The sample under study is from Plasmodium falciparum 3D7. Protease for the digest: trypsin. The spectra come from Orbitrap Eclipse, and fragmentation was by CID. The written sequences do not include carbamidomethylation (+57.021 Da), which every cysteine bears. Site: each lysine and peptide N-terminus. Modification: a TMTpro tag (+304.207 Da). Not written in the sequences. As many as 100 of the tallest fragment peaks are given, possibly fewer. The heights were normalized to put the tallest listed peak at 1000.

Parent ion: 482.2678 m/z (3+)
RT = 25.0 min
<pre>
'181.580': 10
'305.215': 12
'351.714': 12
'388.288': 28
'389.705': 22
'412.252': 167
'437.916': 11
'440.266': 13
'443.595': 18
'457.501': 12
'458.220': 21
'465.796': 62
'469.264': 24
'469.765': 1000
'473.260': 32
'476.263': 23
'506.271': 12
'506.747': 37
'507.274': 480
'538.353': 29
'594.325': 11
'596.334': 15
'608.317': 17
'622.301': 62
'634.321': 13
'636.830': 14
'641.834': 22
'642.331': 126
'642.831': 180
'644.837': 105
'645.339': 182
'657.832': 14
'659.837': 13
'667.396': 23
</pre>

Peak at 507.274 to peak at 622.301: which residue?
They sit 115.027 apart, and that matches aspartate (D) (residue mass 115.027).

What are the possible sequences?
* SDDRESK: 90%

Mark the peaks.
y2 at 538.35 | y3 at 667.40 | y4 2+ at 412.25 | y5 2+ at 469.77 | b2 at 507.27 | b3 at 622.30 | b4 2+ at 389.71 | p-H2O 3+ at 476.26 | tag ion at 305.22

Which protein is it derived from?
Early transcribed membrane protein 4 (PF3D7_0423700, Q8IFM9), residues 117 to 123.

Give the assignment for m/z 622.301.
The peak at m/z 622.301 comes from b3, that is, the first 3 residues (SDD), charge 1+.

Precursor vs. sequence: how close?
The mass error is +0.1 ppm, as the calculated m/z is 482.2678.